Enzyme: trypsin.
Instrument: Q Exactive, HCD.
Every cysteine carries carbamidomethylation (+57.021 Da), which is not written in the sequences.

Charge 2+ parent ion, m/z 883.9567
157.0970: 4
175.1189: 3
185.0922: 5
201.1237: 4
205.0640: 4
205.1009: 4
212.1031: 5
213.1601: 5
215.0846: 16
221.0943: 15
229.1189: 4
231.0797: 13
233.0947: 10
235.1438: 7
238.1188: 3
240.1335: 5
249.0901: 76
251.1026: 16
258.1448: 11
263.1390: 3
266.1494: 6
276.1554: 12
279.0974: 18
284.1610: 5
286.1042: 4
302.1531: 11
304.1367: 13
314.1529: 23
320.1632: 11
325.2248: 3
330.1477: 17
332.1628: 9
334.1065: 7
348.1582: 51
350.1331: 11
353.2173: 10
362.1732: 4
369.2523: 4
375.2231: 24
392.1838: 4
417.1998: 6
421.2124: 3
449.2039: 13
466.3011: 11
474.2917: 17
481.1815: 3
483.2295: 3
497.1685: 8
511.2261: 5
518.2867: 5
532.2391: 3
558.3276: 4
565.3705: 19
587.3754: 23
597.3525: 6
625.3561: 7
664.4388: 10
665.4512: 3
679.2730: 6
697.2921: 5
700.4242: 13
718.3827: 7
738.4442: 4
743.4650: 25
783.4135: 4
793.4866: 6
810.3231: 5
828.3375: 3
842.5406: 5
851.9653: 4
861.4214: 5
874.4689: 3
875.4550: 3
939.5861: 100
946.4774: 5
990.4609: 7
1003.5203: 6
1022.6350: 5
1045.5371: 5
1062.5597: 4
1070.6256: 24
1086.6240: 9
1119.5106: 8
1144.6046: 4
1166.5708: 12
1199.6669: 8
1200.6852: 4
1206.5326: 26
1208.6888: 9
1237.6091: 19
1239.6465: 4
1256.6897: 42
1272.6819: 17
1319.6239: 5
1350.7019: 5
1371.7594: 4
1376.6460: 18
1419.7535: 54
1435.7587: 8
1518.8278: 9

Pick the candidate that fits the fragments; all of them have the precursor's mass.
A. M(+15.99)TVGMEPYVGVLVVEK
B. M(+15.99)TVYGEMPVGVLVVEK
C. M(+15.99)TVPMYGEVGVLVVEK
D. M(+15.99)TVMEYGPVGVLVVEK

Choose B, M(+15.99)TVYGEMPVGVLVVEK. b and y ions matched in the spectrum: 10 for A, 16 for B, 10 for C and 12 for D.

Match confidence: almost certain
Peaks accounted for: int(VG) = 157.0970, b(2)-CH4SO = 185.0922, int(TV) = 201.1237, int(VL) = 213.1601, a(2) = 221.0943, int(VE) = 229.1189, b(2)-H2O = 231.0797, int(VY-CO) = 235.1438, b(2) = 249.0901, y(2)-H2O = 258.1448, int(VY) = 263.1390, y(2) = 276.1554, b(3)-CH4SO = 284.1610, a(3) = 320.1632, b(3)-H2O = 330.1477, b(3) = 348.1582, int(YGE) = 350.1331, int(PVGV) = 353.2173, int(VGVL) = 369.2523, y(3) = 375.2231, int(VYGE) = 449.2039, int(PVGVL) = 466.3011, y(4) = 474.2917, a(4) = 483.2295, b(4) = 511.2261, int(PVGVLV) = 565.3705, y(5) = 587.3754, b(6)-H2O = 679.2730, b(6) = 697.2921, y(7) = 743.4650, y(8) = 842.5406, y(9) = 939.5861, y(10) = 1070.6256, y(11) = 1199.6669, y(12) = 1256.6897, y(13) = 1419.7535, y(14) = 1518.8278